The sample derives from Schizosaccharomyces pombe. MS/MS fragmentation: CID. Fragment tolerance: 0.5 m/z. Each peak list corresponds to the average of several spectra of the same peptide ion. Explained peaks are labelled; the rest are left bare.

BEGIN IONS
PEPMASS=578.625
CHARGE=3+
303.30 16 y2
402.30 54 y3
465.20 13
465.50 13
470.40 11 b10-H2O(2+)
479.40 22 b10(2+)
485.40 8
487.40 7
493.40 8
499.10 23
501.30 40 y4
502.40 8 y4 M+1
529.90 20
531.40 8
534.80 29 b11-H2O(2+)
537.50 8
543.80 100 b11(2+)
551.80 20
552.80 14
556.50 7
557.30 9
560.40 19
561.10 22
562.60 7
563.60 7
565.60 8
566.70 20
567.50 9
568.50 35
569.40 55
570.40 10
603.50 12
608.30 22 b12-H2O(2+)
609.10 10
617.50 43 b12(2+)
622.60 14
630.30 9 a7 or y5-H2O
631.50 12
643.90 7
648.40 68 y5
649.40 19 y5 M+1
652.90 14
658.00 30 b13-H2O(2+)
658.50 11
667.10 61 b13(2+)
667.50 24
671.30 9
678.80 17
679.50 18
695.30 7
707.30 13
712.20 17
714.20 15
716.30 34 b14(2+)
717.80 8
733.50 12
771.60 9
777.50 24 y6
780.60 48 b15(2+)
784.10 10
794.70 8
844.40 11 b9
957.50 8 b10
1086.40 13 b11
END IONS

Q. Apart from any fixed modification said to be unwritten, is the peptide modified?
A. No, nothing to report.

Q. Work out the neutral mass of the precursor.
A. M = (m/z − 1.00728) × 3 = 1732.853 Da.

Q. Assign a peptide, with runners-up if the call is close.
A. ATHGFSGADLEFVVQR - 0.99

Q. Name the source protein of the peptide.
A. Cell division cycle protein 48 (cdc48, Q9P3A7), residues 697 to 712.